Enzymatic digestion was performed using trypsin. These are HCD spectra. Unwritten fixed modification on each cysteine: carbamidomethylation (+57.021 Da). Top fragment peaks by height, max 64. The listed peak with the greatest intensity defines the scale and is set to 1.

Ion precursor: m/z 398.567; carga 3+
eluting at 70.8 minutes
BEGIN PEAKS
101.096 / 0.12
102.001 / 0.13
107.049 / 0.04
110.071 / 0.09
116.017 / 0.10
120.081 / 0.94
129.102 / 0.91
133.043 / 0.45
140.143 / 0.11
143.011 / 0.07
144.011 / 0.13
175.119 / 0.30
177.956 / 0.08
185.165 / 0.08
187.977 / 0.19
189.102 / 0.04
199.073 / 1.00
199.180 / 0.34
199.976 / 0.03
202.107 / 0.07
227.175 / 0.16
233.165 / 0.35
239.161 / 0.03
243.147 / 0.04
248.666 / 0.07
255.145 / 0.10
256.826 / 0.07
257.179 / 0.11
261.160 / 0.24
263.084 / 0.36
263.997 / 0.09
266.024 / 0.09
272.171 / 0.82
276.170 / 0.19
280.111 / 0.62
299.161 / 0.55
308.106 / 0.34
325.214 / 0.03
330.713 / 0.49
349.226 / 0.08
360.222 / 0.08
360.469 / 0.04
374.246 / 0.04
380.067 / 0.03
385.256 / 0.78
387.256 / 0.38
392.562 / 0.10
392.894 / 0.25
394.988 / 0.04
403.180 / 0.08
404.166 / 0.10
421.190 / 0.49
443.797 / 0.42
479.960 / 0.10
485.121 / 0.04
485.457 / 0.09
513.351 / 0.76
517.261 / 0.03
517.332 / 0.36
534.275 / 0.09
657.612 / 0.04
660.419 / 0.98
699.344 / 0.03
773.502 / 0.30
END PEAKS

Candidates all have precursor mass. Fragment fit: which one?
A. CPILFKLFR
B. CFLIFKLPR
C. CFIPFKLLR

It is B, CFLIFKLPR. Totals of matched b and y ions: 2 for A, 14 for B and 7 for C.

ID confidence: almost certain, 99%
Annotation: {"y5": 660.419, "Imm-F": 120.081, "y2": 272.171, "y3": 385.256, "y4": 513.351, "a2": 280.111, "y5++": 330.713, "b3": 421.190, "a1": 133.043, "y7++": 443.797, "y6++": 387.256, "y8++": 517.332, "int. FL-CO": 233.165, "int. LI-CO": 199.180, "b2": 308.106, "y1": 175.119, "y6": 773.502, "precursor-NH3+++": 392.894, "int. FL": 261.160, "int. FK": 276.170, "int. LI": 227.175, "y4++": 257.179, "precursor-H2O+++": 392.562, "y2-NH3": 255.145, "b4": 534.275, "b3-H2O": 403.180, "y4-NH3++": 248.666, "int. FLI": 374.246}